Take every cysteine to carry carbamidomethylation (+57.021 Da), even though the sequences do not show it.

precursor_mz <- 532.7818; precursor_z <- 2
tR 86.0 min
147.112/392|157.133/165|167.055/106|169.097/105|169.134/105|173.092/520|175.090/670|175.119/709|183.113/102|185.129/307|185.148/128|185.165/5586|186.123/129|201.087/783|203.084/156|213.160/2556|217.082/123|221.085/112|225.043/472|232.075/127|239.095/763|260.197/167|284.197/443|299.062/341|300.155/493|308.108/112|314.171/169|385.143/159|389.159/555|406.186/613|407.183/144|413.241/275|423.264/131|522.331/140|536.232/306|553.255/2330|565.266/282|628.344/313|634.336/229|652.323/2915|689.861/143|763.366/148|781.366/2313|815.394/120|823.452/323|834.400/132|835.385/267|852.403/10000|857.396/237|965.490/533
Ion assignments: 175.119 y1 +R, 406.186 y3 +CA, 553.255 y4 +F, 652.323 y5 +V, 781.366 y6 +E, 852.403 y7 +A, 965.490 y8 +I, 213.160 b2 +VI, 284.197 b3 +A, 413.241 b4 +E, 389.159 y3-NH3, 536.232 y4-NH3, 834.400 y7-H2O, 185.165 a2, 157.133 int. IA-CO, 173.092 int. AE-CO, 185.129 int. IA, 201.087 int. AE, 232.075 int. CA, 300.155 int. AEV, 308.108 int. FC, 314.171 int. IAE
Top candidate: VIAEVFCAR, probability 99%
PTMs: only the fixed ones | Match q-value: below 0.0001 | Source protein: Glucose-6-phosphate isomerase (B9G79_14760, A0A1Z3NBC0) | Residues: 75-83 | Observed mass: 1063.549 Da

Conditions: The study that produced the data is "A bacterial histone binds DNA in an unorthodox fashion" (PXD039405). Sample conditions: organism: Bdellovibrio bacteriovorus; material: cells; extract: whole cell extract; method: Q Exactive, HCD, 120 min gradient. Proteolysis was carried out with trypsin. Acquired with HCD fragmentation.